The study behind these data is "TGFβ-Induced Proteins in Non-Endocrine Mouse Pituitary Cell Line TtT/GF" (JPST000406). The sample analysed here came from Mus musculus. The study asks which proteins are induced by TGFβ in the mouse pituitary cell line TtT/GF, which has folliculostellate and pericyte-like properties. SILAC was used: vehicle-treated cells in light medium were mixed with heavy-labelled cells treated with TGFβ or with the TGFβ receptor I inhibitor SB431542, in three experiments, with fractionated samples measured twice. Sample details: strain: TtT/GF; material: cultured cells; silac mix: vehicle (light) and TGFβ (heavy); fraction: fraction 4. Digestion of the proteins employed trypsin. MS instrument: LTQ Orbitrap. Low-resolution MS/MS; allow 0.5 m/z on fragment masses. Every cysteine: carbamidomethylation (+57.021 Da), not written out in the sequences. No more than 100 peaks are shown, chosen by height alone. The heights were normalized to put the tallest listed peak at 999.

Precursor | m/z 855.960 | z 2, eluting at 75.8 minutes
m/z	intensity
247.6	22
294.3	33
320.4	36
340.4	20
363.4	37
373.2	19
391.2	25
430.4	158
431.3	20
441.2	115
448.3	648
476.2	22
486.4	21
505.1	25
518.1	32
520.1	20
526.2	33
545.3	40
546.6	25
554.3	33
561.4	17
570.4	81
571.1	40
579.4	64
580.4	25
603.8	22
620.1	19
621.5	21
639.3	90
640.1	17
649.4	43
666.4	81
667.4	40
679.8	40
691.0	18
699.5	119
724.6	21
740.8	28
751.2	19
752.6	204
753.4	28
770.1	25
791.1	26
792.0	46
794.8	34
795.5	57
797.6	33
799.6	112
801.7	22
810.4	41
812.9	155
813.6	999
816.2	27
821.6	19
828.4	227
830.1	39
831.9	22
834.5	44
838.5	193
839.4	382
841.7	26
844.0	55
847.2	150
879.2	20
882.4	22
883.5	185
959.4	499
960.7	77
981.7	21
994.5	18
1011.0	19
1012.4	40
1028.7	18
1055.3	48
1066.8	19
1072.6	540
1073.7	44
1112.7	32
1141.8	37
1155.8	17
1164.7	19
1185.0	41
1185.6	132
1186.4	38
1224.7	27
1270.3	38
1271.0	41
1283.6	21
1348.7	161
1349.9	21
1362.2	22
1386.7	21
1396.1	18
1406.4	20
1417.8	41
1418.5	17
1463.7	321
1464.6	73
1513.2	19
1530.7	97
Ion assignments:
294.3,y2
441.2,y3
570.4,y4
699.5,y5
828.4,y6
959.4,y7
1072.6,y8
1185.6,y9
1348.7,y10
1463.7,y11
799.6,y12++
526.2,b4
639.3,b5
752.6,b6
883.5,b7
1012.4,b8
1417.8,b11
1530.7,b12
810.4,y6-H2O
621.5,b5-H2O
994.5,b8-H2O
847.2,p-H2O++
640.1,b5 M+1
1073.7,y8 M+1
1186.4,y9 M+1
1349.9,y10 M+1
1464.6,y11 M+1
Likeliest peptide: IK(+6)DYLLMEEEFIR(+6) [almost certain, 99%]
PTMs: a heavy SILAC label on K2 and a heavy SILAC label on R13
Molecular formula: C66[13C]12H123N17O23S
Calculated mass: 1709.9101 Da
Share of listed intensity explained: 43%
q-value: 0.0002
Protein match: 26S proteasome regulatory subunit 4 (Psmc1, P62192)
Species: Mus musculus
Measured neutral mass: 1709.905 Da
Order not shown by the fragments: none